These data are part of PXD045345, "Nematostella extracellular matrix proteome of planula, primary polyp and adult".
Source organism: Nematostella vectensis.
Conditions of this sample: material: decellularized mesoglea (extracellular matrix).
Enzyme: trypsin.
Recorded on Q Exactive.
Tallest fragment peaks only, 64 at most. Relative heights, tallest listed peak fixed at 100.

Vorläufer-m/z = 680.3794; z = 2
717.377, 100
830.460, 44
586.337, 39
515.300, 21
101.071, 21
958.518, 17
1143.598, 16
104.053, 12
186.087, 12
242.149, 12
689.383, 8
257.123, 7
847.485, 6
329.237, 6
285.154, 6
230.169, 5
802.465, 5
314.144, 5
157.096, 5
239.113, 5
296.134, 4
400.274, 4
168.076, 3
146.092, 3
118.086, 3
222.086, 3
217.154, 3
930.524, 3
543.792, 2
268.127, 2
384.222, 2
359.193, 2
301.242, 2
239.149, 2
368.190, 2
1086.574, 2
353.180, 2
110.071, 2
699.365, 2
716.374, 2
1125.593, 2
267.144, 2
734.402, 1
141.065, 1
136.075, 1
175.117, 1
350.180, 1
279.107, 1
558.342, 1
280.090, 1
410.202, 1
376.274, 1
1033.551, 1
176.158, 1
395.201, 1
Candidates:
- (tmt)-VADAMLQQGVV [0.99]
Modified residues: a TMT 6/10/11-plex tag on the N-terminus
Formula: C56[13C]4H103N14[15N]O18S
Calculated monoisotopic mass: 1358.7431 Da
Precursor error: +0.9 ppm
Bond coverage: 10 of 10
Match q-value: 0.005
Precursor neutral mass: 1358.744 Da
Order not shown by the fragments: none
Peaks accounted for:
101.071,Imm-Q
104.053,Imm-M
118.086,y(1)
157.096,internal GV
186.087,internal QG
217.154,y(2)
230.169,whole tag
242.149,internal LQ
257.123,internal QQ
285.154,internal QGV
301.242,a(1)
314.144,internal QQG
329.237,b(1)
384.222,y(4)-H2O
400.274,b(2)
515.300,b(3)
558.342,a(4)
586.337,b(4)
689.383,a(5)
699.365,b(5)-H2O
717.377,b(5)
802.465,a(6)
830.460,b(6)
930.524,a(7)
958.518,b(7)
1086.574,b(8)
1125.593,b(9)-H2O
1143.598,b(9)